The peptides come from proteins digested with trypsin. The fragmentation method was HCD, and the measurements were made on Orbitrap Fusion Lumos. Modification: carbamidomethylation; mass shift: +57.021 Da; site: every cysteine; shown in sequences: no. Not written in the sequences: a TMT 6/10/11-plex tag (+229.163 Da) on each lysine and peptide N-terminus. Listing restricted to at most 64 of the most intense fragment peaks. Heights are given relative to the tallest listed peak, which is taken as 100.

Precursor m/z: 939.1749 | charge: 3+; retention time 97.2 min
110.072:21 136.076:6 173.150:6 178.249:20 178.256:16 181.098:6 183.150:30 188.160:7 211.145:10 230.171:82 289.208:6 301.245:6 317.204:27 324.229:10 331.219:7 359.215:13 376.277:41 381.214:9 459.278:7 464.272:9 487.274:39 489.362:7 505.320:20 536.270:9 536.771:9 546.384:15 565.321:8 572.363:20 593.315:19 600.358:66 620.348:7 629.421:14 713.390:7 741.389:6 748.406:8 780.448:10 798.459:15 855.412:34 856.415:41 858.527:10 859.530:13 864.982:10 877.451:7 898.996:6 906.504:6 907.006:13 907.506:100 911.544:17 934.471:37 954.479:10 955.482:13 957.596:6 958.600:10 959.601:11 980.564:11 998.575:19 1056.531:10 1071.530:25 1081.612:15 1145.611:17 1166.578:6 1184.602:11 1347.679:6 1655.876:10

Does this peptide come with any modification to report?
Yes. What should be reported: oxidation on M8.

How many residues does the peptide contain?
Peptide length = 20 residues.

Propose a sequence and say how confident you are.
1. EQIPTLSM[Oxidation]PILYIHGEQDEK (prob. 99%)

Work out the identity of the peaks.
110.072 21 imm H
136.076 6 imm Y
173.150 6 unassigned
178.249 20 unassigned
178.256 16 unassigned
181.098 6 unassigned
183.150 30 int(IP-CO)
188.160 7 unassigned
211.145 10 int(IP)
230.171 82 tag ion
289.208 6 unassigned
301.245 6 unassigned
317.204 27 unassigned
324.229 10 int(PIL)
331.219 7 a1+
359.215 13 b1+
376.277 41 y1+
381.214 9 unassigned
459.278 7 a2+
464.272 9 unassigned
487.274 39 b2+
489.362 7 unassigned
505.320 20 y2+
536.270 9 y7++
536.771 9 y7++ iso1
546.384 15 unassigned
565.321 8 unassigned
572.363 20 a3+
593.315 19 unassigned
600.358 66 b3+
620.348 7 y3+
629.421 14 unassigned
713.390 7 unassigned
741.389 6 unassigned
748.406 8 y4+
780.448 10 b5-H2O+
798.459 15 b5+
855.412 34 unassigned
856.415 41 unassigned
858.527 10 unassigned
859.530 13 unassigned
864.982 10 unassigned
877.451 7 y5+
898.996 6 unassigned
906.504 6 unassigned
907.006 13 unassigned
907.506 100 unassigned
911.544 17 b6+
934.471 37 y6+
954.479 10 unassigned
955.482 13 unassigned
957.596 6 unassigned
958.600 10 unassigned
959.601 11 unassigned
980.564 11 b7-H2O+
998.575 19 b7+
1056.531 10 unassigned
1071.530 25 y7+
1081.612 15 b8-CH4SO+
1145.611 17 b8+
1166.578 6 unassigned
1184.602 11 unassigned
1347.679 6 y9+
1655.876 10 unassigned
Probably mixed in: SFEFDVTQM[Oxidation]GLK [z=2] - b2+ 464.272, y2+ 489.362, y3+ 546.384, b3+ 593.315, b5+ 855.412, b6+ 954.479